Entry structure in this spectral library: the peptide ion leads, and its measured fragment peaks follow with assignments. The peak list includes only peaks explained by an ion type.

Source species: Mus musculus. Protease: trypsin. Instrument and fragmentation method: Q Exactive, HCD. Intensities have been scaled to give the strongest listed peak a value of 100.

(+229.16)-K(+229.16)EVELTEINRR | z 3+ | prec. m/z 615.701
112.0870 <16>[R-NH3 immonium]  158.0919 <16>[y1-NH3]  175.1186 <100>[y1]
230.1696 <98>[cleaved tag]  358.7381 <26>[b2++]  445.2637 <17>[y3]
472.7937 <22>[b4++]  529.3356 <10>[b5++]  558.3483 <9>[y4]
609.6949 <8>[prec-H2O+++]  610.0261 <32>[prec-NH3+++]  644.3808 <15>[b7++]
Reliability: 99%

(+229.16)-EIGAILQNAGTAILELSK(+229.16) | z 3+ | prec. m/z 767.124
101.0710 <11>[Q immonium]  158.0918 <7>[NA-CO internal]  186.0866 <15>[NA internal]
199.1797 <6>[IL-CO internal]  227.1745 <6>[IL internal]  230.1693 <38>[cleaved tag]
242.1489 <21>[LQ internal]  243.1078 <21>[QN internal]  243.1331 <9>[LE internal]
356.1916 <9>[LQN internal]  359.2114 <11>[b1]  376.2743 <58>[y1]
463.3060 <76>[y2]  472.2951 <8>[b2]  529.3168 <10>[b3]
572.3583 <7>[a4]  576.3896 <40>[y3]  600.3531 <57>[b4]
685.4418 <8>[a5]  687.4211 <6>[y4-H2O]  705.4316 <37>[y4]
713.4368 <100>[b5]  818.5151 <34>[y5]  826.5203 <48>[b6]
931.5991 <13>[y6]  954.5787 <22>[b7]  1068.6210 <7>[b8]
1139.6572 <5>[b9]
Reliability: 99%

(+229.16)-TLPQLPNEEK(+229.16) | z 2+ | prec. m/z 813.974
212.1024 <4>[PN internal]  226.1181 <23>[PQ internal]  230.1697 <85>[cleaved tag]
303.2220 <17>[a1]  331.2169 <87>[b1]  339.2018 <14>[LPQ internal]
376.2747 <39>[y1]  416.3060 <26>[a2]  423.2306 <4>[y5++]
426.2905 <10>[b2-H2O]  444.3008 <72>[b2]  505.3168 <17>[y2]
634.3592 <8>[y3]  641.4171 <10>[a4]  669.4114 <37>[b4]
748.4000 <6>[y4]  754.5002 <15>[a5]  782.4952 <20>[b5]
805.4630 <4>[prec-NH3++]  845.4543 <100>[y5]  958.5388 <20>[y6]
1183.6489 <49>[y8]  1296.7301 <5>[y9]
Reliability: 99%